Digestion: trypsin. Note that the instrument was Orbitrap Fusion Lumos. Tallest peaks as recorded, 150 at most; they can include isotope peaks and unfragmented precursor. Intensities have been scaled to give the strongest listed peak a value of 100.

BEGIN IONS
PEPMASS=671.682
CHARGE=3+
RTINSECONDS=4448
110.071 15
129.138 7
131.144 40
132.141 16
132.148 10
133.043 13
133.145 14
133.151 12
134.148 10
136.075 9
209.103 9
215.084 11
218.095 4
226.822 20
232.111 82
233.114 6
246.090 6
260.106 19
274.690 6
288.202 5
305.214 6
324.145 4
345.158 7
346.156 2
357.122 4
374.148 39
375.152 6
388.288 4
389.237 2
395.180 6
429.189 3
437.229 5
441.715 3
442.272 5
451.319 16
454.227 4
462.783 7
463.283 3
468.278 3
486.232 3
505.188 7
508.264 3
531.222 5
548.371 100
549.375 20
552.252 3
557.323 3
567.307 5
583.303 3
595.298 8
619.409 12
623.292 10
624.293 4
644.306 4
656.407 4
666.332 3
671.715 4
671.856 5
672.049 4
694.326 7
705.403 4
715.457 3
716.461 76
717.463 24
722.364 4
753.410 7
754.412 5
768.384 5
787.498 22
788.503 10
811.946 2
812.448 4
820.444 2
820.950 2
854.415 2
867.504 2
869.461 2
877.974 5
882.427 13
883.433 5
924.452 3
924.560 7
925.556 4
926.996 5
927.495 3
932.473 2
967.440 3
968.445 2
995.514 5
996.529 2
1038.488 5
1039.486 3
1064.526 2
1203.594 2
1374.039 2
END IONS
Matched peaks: y(1) at 451.319; y(2) at 548.371; y(2)²⁺ at 274.690; y(3) at 619.409; y(4) at 716.461; y(5) at 787.498; y(6) at 924.560; y(6)²⁺ at 462.783; y(12)²⁺ at 820.444; y(14)²⁺ at 926.996; b(2) at 260.106; b(3) at 374.148; b(4) at 505.188; b(3)-NH3 at 357.122; a(2) at 232.111; a(3) at 346.156; int(HA) at 209.103; int(NM-CO) at 218.095; int(NM) at 246.090; int(WH) at 324.145; int(VNM) at 345.158; int(WHA) at 395.180; int(LWH) at 437.229; int(ADLW) at 486.232; int(LWHA) at 508.264; int(DLWH) at 552.252; imm H at 110.071; imm C(cam) at 133.043; cleaved tag at 305.214; tag reporter at 129.138; tag reporter at 131.144; tag reporter at 132.141; tag reporter at 132.148; tag reporter at 133.145; tag reporter at 133.151; tag reporter at 134.148; a(2)+i at 233.114; b(3)+i at 375.152; y(6)²⁺+i at 463.283; y(2)+i at 549.375; y(4)+i at 717.463; y(5)+i at 788.503; y(12)²⁺+i at 820.950; y(6)+i at 925.556; y(14)²⁺+i at 927.495
Assignment: C(cam)VNMVADLWHAPAPK(tmtpro), very high
PTMs: carbamidomethylation on C1 and a TMTpro tag on K15 | Calculated mass: 2012.0297 Da | Share of listed intensity explained: 74% | Backbone bonds with an ion: 10 of 14 | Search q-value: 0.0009 | Observed mass: 2012.024 Da